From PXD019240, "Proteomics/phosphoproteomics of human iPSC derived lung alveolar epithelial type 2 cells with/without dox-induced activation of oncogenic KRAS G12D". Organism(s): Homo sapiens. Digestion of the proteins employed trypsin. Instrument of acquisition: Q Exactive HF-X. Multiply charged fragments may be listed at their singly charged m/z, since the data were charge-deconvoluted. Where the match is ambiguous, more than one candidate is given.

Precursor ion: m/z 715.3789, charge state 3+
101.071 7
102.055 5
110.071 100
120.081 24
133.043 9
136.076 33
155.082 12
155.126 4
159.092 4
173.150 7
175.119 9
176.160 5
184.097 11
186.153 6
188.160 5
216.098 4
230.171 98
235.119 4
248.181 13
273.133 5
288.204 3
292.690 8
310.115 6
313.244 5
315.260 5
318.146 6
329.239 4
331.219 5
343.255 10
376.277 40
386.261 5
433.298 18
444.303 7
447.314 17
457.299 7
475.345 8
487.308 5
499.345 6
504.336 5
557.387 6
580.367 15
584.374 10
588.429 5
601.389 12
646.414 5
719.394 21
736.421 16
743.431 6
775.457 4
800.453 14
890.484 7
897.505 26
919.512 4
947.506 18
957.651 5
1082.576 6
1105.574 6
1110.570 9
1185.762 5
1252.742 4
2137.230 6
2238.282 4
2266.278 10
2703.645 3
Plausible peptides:
* (+229.16)-INFDK(+100.02)YHPGYFGK(+229.16) - 90%
Chemical formula: C97[13C]8H148N20[15N]2O26; Theoretical neutral mass: 2143.1144 Da; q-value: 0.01; From protein: Large ribosomal subunit protein uL15 (RPL27A, P46776); Residues: 43-55; Species: Homo sapiens
Ions assigned: Imm-H 110.071, tag ion 230.171, y1 376.277, Imm-Y 136.076, y6 897.505, Imm-F 120.081, b4 719.394, b5 947.506, y2 433.298, y3 580.367, y5 800.453, int PG 155.082, b1 343.255, b6 1110.570, b2 457.299, y4 743.431, int PGY 318.146, a6 1082.576, a1 315.260, a5 919.512, int HP 235.119